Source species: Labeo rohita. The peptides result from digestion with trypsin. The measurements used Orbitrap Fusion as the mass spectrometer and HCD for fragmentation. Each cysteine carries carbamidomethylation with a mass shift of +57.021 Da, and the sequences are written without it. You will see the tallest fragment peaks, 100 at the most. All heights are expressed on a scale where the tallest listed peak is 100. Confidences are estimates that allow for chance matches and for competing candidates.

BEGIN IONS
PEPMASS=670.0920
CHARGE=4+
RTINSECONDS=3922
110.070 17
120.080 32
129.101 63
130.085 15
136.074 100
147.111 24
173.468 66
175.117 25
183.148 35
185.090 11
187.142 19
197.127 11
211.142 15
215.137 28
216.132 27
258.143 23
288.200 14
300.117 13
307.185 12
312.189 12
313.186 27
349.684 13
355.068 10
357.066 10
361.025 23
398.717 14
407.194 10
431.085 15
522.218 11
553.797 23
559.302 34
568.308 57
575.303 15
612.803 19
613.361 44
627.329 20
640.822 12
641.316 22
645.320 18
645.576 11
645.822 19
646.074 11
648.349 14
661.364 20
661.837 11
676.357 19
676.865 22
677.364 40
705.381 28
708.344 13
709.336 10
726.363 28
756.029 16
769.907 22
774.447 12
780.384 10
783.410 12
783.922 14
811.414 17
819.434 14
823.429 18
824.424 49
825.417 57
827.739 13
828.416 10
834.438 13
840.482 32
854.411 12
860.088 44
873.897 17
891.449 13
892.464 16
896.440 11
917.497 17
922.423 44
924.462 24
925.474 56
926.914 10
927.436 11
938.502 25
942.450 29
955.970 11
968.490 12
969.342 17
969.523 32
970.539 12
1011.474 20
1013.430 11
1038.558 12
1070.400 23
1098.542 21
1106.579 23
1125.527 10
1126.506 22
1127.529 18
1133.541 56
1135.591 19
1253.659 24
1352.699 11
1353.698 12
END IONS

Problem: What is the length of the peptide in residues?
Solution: A total of 23 residues.

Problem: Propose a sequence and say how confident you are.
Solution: VPSKPEEEDTNVVFHENLPELVR - high, 99%

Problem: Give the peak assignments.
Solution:
mz,ion
175.117,y1
613.361,y5
307.185,y5²⁺
840.482,y7
969.523,y8
1106.579,y9
553.797,y9²⁺
1253.659,y10
627.329,y10²⁺
1352.699,y11
676.865,y11²⁺
783.410,y13²⁺
891.449,y15²⁺
955.970,y16²⁺
1133.541,y19²⁺
756.029,y19³⁺
827.739,y21³⁺
860.088,y22³⁺
645.320,y22⁴⁺
197.127,b2
896.440,b8
825.417,y14-NH3²⁺
1011.474,y17-H2O²⁺
313.186,int PSK
110.070,H immonium
120.080,F immonium
645.576,y22⁴⁺ iso1
645.822,y22⁴⁺ iso2
646.074,y22⁴⁺ iso3
1353.698,y11 iso1